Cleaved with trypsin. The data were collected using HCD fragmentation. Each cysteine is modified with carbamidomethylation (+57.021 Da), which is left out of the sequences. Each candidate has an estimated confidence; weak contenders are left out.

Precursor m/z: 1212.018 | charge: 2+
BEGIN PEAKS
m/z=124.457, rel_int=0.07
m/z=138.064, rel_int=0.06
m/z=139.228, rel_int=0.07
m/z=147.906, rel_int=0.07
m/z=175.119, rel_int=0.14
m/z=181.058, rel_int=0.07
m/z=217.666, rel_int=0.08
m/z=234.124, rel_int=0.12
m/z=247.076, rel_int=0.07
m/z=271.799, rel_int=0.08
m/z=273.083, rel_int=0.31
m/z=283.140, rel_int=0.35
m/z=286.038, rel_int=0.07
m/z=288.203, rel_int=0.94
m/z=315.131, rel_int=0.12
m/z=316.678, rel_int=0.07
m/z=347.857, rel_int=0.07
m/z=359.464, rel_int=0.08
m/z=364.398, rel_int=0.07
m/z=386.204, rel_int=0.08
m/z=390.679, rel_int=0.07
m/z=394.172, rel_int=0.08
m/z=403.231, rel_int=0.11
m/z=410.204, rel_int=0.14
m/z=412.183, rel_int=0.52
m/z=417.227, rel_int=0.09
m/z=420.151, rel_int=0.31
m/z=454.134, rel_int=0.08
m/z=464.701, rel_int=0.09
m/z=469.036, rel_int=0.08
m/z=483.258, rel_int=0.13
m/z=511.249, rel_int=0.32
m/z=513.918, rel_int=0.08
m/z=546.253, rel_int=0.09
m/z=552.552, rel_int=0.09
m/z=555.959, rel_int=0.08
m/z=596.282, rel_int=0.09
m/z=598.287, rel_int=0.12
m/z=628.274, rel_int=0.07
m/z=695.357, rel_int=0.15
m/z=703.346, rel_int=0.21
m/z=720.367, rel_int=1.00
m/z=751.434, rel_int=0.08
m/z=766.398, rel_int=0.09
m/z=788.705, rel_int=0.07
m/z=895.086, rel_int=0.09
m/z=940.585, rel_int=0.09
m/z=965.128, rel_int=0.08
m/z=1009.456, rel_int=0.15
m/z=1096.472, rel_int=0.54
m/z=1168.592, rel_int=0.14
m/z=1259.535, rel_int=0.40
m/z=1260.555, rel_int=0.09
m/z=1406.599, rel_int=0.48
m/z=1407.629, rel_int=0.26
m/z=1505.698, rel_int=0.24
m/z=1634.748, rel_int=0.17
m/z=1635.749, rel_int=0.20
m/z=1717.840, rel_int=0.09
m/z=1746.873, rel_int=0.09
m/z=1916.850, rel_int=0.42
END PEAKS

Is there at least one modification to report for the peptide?
Yes, this peptide carries carbamylation on the N-terminus.

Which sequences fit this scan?
#1 [+43.0058]-DNFSPGQEVFYSCEPGYDLR 0.99

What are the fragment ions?
y(1): 175.12
y(2): 288.20
y(3): 403.23
y(6): 720.37
y(9): 1096.47
y(10): 1259.54
y(11): 1406.60
y(16): 1916.85
b(2): 273.08
b(3): 420.15
y(3)-17: 386.20
y(6)-17: 703.35
internal PGQ: 283.14
internal GQE: 315.13
internal VFY: 410.20
internal PGQE: 412.18
internal PGQEV: 511.25
internal PGYDL: 546.25

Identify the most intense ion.
The identity of the m/z 720.367 peak is y(6): the last 6 residues (PGYDLR), charge 1+.

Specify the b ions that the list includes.
b2 and b3.

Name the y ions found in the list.
y1, y2, y3, y6, y9, y10, y11 and y16.

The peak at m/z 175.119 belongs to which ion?
The ion at m/z 175.119 is y(1), corresponding to the last residue (R), charge 1+.